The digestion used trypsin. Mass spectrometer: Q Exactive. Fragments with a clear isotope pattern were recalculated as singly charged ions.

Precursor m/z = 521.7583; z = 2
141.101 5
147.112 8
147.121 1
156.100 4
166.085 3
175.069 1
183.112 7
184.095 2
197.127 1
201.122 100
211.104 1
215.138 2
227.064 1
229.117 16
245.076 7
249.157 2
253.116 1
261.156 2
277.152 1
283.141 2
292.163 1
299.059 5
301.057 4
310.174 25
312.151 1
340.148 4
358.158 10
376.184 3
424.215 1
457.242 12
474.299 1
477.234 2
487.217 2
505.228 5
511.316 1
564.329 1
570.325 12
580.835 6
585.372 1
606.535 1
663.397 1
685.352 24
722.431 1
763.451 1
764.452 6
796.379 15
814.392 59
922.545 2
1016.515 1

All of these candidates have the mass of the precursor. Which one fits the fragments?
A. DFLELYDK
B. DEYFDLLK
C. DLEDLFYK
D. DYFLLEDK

Option: C; peptide: DLEDLFYK. Totals of matched b and y ions: 3 for A, 2 for B, 8 for C and 1 for D.

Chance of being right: 0.99
Ions assigned:
ion	m/z
y1	147.11
a2	201.12
b2-H2O	211.10
ED-H2O internal	227.06
b2	229.12
ED internal	245.08
LF internal	261.16
y4-NH3^2	277.15
y2-H2O	292.16
y2	310.17
b3-H2O	340.15
b3	358.16
DLF internal	376.18
y3	457.24
EDLF internal	505.23
y4	570.33
y5	685.35
y6-H2O	796.38
y6	814.39